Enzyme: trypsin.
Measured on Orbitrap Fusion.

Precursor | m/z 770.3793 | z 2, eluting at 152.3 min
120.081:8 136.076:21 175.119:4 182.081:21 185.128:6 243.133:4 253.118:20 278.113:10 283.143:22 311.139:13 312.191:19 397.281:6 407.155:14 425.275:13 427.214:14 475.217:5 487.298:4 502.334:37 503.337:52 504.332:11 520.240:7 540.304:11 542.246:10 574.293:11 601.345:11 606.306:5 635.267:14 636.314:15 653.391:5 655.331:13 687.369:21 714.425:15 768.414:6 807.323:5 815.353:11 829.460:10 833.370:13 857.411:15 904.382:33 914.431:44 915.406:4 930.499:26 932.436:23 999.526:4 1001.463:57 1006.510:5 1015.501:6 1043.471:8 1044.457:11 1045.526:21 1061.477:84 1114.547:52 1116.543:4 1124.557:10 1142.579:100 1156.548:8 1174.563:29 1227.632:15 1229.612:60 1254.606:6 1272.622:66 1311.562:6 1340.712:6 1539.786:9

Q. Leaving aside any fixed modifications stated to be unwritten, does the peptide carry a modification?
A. No, there is none to report.

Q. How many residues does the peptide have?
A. 13 residues.

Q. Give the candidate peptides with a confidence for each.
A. YFSPDTDLNALQR
Conf.: near certain

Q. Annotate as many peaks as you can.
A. 1142.579 -> y10; 1229.612 -> y11; 930.499 -> y8; 283.143 -> a2; 136.076 -> imm Y; 1045.526 -> y9; 714.425 -> y6; 311.139 -> b2; 601.345 -> y5; 542.246 -> internal-PDTDL; 120.081 -> imm F; 606.306 -> y11-18^2; 487.298 -> y4; 175.119 -> y1

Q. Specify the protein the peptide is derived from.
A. Protein of uncharacterized function (DUF3073) (NCTC9935_00916, A0A2X0TZU7), residues 19 to 31; the same sequence is also encoded elsewhere (other genes: 1).

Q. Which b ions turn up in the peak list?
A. b2.

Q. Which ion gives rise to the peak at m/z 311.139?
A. m/z 311.139 is due to b2, that is, the first 2 residues (YF), charge 1+.

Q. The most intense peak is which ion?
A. The signal at m/z 1142.579 corresponds to y10, namely the last 10 residues (PDTDLNALQR), charge 1+.